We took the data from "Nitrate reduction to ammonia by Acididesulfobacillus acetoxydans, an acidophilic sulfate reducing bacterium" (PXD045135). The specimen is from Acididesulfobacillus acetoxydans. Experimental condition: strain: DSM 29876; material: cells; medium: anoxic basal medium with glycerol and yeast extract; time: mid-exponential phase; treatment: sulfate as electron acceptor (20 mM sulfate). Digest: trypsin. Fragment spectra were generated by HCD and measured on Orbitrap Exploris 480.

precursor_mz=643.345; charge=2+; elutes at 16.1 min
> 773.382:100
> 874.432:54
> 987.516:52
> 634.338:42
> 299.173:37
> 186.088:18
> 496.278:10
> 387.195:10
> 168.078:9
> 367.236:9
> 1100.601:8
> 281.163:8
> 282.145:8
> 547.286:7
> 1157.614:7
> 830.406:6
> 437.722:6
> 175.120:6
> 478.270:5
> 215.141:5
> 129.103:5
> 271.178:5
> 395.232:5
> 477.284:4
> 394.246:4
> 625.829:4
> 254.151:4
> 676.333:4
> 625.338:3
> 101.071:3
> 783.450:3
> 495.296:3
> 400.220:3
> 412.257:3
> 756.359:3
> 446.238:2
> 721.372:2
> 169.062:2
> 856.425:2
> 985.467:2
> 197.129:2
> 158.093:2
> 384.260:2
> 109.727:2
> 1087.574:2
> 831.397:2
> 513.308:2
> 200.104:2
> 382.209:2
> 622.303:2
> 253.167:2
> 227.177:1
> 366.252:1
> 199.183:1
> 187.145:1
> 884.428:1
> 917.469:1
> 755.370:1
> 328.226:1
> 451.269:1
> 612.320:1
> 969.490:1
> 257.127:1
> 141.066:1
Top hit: QGIITPETAAER (confidence 0.99)
Calculated mass: 1284.6674 Da | Explained intensity: 86% | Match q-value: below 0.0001 | Species: Acididesulfobacillus acetoxydans
Annotated peaks: {"y1": 175.120, "y4": 446.238, "y5": 547.286, "y6": 676.333, "y7": 773.382, "y7²⁺": 387.195, "y8": 874.432, "y8²⁺": 437.722, "y9": 987.516, "y10": 1100.601, "y11": 1157.614, "b2": 186.088, "b3": 299.173, "b4": 412.257, "b5": 513.308, "y7-H2O": 755.370, "y7-NH3": 756.359, "y8-H2O": 856.425, "b2-H2O": 168.078, "b2-NH3": 169.062, "b3-H2O": 281.163, "b3-NH3": 282.145, "b4-H2O": 394.246, "b4-NH3": 395.232, "b5-H2O": 495.296, "b5-NH3": 496.278, "a1": 101.071, "a2": 158.093, "a3": 271.178, "a4": 384.260, "precursor-H2O²⁺": 634.338, "internal IT-CO": 187.145, "internal IT-H2O": 197.129, "internal II-CO": 199.183, "internal IT": 215.141, "internal II": 227.177, "internal IIT": 328.226}